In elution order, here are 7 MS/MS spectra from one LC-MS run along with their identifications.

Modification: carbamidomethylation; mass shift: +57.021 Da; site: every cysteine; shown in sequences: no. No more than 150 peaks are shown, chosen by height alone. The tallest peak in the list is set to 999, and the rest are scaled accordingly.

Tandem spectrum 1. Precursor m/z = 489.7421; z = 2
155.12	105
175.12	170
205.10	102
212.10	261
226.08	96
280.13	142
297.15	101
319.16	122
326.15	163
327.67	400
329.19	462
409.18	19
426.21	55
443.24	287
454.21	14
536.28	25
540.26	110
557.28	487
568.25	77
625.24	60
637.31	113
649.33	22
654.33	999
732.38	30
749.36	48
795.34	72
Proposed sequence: (pyro)-QNVPNNPGR - confident
Modified residues: cyclisation to pyroglutamate on the N-terminus
Precursor neutral mass: 977.470 Da
Ion assignments: 654.33 (y6), 557.28 (y5), 329.19 (y3), 327.67 (y6++), 443.24 (y4), 212.10 (int PN), 175.12 (y1), 326.15 (int PNN), 319.16 (y6-NH3++), 637.31 (y6-NH3), 540.26 (y5-NH3), 297.15 (a3), 226.08 (b2), 426.21 (y4-NH3)

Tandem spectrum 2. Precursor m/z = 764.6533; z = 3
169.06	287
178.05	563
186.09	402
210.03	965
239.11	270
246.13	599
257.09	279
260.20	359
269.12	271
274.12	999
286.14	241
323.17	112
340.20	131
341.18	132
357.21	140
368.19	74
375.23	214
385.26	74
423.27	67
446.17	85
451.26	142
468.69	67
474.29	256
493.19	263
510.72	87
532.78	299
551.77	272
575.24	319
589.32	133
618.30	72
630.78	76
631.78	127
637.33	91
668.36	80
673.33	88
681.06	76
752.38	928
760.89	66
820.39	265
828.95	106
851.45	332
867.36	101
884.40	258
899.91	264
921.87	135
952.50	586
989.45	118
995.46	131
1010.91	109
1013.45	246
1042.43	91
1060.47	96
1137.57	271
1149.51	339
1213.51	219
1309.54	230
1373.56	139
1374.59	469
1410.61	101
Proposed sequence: LCLGDVCTCAEESCSM(ox)QKK - fairly confident
Modified residues: oxidation on M16
Precursor neutral mass: 2290.938 Da
Ion assignments: 274.12 (b2), 246.13 (a2), 820.39 (y7-CH4SO), 884.40 (y7), 1013.45 (y8), 1213.51 (y10), 1373.56 (y11), 867.36 (y14++), 1410.61 (y12-CH4SO), 637.33 (y5)

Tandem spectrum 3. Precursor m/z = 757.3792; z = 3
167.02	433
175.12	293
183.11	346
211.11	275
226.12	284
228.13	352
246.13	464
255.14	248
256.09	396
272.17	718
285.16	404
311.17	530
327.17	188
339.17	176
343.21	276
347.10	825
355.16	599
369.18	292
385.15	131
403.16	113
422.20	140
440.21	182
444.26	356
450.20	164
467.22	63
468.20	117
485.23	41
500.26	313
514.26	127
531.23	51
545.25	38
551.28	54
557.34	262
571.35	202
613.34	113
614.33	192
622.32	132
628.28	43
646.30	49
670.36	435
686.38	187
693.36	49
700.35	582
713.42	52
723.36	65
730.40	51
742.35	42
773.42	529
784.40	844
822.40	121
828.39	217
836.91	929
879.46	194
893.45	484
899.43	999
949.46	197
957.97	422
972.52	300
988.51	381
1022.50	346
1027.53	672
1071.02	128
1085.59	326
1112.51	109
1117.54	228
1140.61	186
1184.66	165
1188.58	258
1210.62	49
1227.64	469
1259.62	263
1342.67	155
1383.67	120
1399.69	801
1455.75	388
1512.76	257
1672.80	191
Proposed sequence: LNGAEICIGDSLKDNGINNPR - confident
Modified residues: only the fixed ones
Precursor neutral mass: 2269.116 Da
Ion assignments: 899.43 (y8), 836.91 (y15++), 784.40 (y7), 1399.69 (y13), 272.17 (y2), 1027.53 (y9), 700.35 (y13++), 893.45 (y16++), 1227.64 (y11), 670.36 (y6), 957.97 (y17++), 285.16 (b3), 228.13 (b2), 500.26 (y4), 175.12 (y1), 211.11 (b2-NH3), 1512.76 (y14), 255.14 (y2-NH3), 828.39 (y15-NH3++), 949.46 (y17-NH3++), 614.33 (y11++), 1672.80 (y15), 1140.61 (y10), 339.17 (b4-NH3), 1342.67 (y12), 385.15 (int EIC-H2O), 514.26 (y9++), 468.20 (b5-NH3), 613.34 (y5), 403.16 (int EIC), 1112.51 (b11-H2O), 467.22 (b5-H2O), 1210.62 (y11-NH3), 485.23 (b5)

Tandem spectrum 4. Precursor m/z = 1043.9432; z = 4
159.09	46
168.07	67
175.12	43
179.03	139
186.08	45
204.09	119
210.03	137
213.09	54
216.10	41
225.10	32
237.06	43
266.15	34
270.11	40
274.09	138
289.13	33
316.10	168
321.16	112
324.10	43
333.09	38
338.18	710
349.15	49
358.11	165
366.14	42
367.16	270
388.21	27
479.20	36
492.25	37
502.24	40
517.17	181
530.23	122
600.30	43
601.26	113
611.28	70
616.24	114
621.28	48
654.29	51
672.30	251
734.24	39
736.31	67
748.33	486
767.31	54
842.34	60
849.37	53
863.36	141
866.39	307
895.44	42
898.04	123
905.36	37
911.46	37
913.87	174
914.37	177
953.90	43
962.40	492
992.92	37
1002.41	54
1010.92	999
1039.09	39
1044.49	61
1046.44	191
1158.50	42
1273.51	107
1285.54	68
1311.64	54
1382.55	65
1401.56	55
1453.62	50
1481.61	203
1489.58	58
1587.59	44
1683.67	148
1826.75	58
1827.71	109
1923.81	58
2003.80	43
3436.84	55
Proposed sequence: WEYCKVPSCGDVPGPDYAAPPPAEEDCYVDHGTDYR - fairly confident
Modified residues: only the fixed ones
Precursor neutral mass: 4171.744 Da
Ion assignments: 1010.92 (y17++), 338.18 (y2), 962.40 (y16++), 748.33 (y6), 866.39 (b6), 367.16 (int PGPD), 1481.61 (b12), 1046.44 (y18++), 517.17 (int PSCGD), 914.37 (y15++ 13C), 913.87 (y15++), 863.36 (y7), 898.04 (y24+++), 530.23 (int PGPDY), 616.24 (int PSCGDV), 601.26 (int PGPDYA), 321.16 (y2-NH3), 611.28 (y5), 1285.54 (y10), 1382.55 (b11), 1923.81 (y16), 1826.75 (y15), 1002.41 (y17-NH3++), 213.09 (int PD), 767.31 (b5), 849.37 (b6-NH3), 1453.62 (y26++), 159.09 (immonium W), 953.90 (y16-NH3++), 324.10 (int YC), 175.12 (y1), 2003.80 (y17-NH3), 270.11 (int GPD), 333.09 (int CGD), 492.25 (int PPPAE), 905.36 (y15-NH3++), 479.20 (b3), 266.15 (int APP), 289.13 (int CK)

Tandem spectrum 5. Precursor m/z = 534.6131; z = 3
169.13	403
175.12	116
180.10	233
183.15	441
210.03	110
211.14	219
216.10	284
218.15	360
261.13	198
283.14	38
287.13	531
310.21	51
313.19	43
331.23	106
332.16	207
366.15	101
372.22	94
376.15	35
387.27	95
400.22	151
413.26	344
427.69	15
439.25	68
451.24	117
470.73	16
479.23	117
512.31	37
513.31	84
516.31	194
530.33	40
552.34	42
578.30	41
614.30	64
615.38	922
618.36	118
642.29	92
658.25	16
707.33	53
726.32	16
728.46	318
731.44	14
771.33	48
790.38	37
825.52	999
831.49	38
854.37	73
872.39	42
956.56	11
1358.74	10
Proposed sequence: LM(ox)AFYETISQAIKA - confident
Modified residues: oxidation on M2
Precursor neutral mass: 1600.817 Da
Ion assignments: 218.15 (y2), 332.16 (b3), 261.13 (b2), 451.24 (a4), 479.23 (b4), 331.23 (y3), 642.29 (b5), 513.31 (y5-NH3), 854.37 (b7-H2O), 614.30 (a5), 771.33 (b6), 872.39 (b7), 578.30 (b5-CH4SO), 530.33 (y5), 831.49 (y8)
Likely co-fragmented peptide: LMPIVEIVR [z=2] - 175.12 (y1), 387.27 (y3), 516.31 (y4), 615.38 (y5), 728.46 (y6), 825.52 (y7), 956.56 (y8)

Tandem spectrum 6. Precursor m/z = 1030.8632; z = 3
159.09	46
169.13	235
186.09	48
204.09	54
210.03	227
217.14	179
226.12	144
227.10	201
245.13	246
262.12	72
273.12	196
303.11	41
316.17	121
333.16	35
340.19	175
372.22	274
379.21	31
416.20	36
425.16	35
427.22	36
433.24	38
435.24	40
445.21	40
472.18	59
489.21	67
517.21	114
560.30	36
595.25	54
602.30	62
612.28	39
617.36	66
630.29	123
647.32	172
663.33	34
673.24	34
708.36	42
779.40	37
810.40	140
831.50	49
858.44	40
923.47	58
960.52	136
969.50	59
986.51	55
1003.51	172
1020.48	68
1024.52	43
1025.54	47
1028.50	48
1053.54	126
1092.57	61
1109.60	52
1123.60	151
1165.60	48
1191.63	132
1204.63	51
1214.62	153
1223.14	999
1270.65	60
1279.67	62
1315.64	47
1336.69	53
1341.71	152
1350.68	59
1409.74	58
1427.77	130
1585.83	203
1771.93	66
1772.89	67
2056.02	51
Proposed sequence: SGQFNLPEIVSFGTWHVVTRFQSTPQK - fairly confident
Modified residues: none
Precursor neutral mass: 3089.568 Da
Ion assignments: 372.22 (y3), 273.12 (b3), 340.19 (int LPE), 1003.51 (y17++), 647.32 (b6), 1191.63 (y10), 1427.77 (y12), 630.29 (b6-NH3), 517.21 (b5-NH3), 1771.93 (y15), 1092.57 (y9), 1409.74 (y24++), 986.51 (b9), 1109.60 (y19++), 1165.60 (y20-NH3++), 159.09 (immonium W), 560.30 (y5), 333.16 (int GQF)

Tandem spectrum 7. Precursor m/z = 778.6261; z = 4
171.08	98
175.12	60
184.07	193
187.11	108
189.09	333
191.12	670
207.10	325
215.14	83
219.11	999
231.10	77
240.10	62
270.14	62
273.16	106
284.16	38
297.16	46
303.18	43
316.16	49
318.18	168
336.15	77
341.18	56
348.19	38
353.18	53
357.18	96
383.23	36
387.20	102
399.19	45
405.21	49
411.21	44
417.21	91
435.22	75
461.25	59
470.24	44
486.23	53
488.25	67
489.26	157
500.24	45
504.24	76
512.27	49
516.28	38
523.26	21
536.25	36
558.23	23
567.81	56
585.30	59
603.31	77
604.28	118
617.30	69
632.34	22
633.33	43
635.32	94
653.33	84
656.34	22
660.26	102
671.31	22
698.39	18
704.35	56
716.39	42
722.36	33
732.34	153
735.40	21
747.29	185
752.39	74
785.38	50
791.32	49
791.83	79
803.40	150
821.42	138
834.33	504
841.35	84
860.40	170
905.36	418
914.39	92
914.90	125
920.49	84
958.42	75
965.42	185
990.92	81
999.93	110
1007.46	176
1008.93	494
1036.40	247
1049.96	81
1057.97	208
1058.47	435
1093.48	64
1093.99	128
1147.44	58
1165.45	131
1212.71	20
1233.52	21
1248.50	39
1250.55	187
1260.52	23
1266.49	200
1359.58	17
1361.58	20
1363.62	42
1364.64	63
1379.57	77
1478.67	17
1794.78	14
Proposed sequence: NCITSLNLEAYVEQLIDQFQQDWQR - fairly confident
Modified residues: only the fixed ones
Precursor neutral mass: 3110.475 Da
Ion assignments: 1250.55 (y9), 1007.46 (y7), 860.40 (y6), 489.26 (y3), 732.34 (y5), 604.28 (y4), 504.24 (y7++), 175.12 (y1), 303.18 (y2), 1363.62 (y10), 558.23 (b5-H2O), 671.31 (b6-H2O), 1233.52 (y9-NH3)

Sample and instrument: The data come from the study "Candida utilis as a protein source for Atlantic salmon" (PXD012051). The biological source of the sample is Salmo salar. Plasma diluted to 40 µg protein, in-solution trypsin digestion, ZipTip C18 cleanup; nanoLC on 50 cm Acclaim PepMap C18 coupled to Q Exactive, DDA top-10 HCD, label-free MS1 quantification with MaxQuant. Conditions of this sample: material: blood plasma. Enzyme: trypsin. Data were collected on Q Exactive.